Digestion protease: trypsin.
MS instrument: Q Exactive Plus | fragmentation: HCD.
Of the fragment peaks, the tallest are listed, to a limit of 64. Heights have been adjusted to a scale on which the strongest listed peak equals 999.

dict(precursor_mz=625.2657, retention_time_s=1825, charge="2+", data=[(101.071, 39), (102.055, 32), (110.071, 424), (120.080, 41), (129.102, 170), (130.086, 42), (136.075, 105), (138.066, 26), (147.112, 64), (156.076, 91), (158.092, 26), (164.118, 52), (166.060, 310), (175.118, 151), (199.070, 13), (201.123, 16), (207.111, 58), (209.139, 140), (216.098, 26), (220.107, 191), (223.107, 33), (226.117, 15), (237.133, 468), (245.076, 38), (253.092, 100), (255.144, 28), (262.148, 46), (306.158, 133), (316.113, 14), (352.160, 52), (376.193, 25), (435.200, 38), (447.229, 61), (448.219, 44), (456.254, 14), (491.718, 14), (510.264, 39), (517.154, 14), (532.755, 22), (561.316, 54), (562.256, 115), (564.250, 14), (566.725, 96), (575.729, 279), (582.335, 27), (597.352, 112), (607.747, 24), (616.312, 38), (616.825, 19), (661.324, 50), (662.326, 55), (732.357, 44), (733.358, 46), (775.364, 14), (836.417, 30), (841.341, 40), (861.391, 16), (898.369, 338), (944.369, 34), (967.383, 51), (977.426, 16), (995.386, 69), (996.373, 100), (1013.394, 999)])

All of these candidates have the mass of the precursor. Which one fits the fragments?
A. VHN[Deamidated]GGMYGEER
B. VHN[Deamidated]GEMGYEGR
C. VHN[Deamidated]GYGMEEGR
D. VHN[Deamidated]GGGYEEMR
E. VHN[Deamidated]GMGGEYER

Answer: D, VHN[Deamidated]GGGYEEMR. Matches among the b and y ions: 7 for A, 7 for B, 7 for C, 10 for D and 7 for E.

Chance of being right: 0.99
Peak labels: 102.055 -> imm(E) | 110.071 -> imm(H) | 136.075 -> imm(Y) | 158.092 -> y(1)-NH3 | 175.118 -> y(1) | 209.139 -> a(2) | 237.133 -> b(2) | 253.092 -> internal-HN[Deamidated] | 306.158 -> y(2) | 352.160 -> b(3) | 435.200 -> y(3) | 566.725 -> y(10)-H2O 2+ | 575.729 -> y(10) 2+ | 841.341 -> y(7) | 898.369 -> y(8) | 944.369 -> b(9) | 995.386 -> y(9)-H2O | 996.373 -> y(9)-NH3 | 1013.394 -> y(9)